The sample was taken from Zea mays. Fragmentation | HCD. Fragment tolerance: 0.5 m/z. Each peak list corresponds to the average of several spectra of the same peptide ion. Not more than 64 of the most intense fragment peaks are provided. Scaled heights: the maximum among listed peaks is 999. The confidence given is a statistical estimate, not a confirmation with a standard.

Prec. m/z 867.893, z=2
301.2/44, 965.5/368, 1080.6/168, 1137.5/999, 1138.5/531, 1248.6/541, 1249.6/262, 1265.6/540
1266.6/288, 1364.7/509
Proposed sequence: EQIVQGDVDDMMAQR, 0.90
Calculated mass: 1733.7713 Da
Share of listed intensity explained: 99%
Order taken from the database: E1-I3, V8-R15
What each peak is:
301.2/44 "?", 965.5/368 "y8", 1080.6/168 "y9", 1137.5/999 "y10", 1138.5/531 "y10 M+1", 1248.6/541 "y11-17", 1249.6/262 "y11-17 M+1", 1265.6/540 "y11"
1266.6/288 "y11 M+1", 1364.7/509 "y12"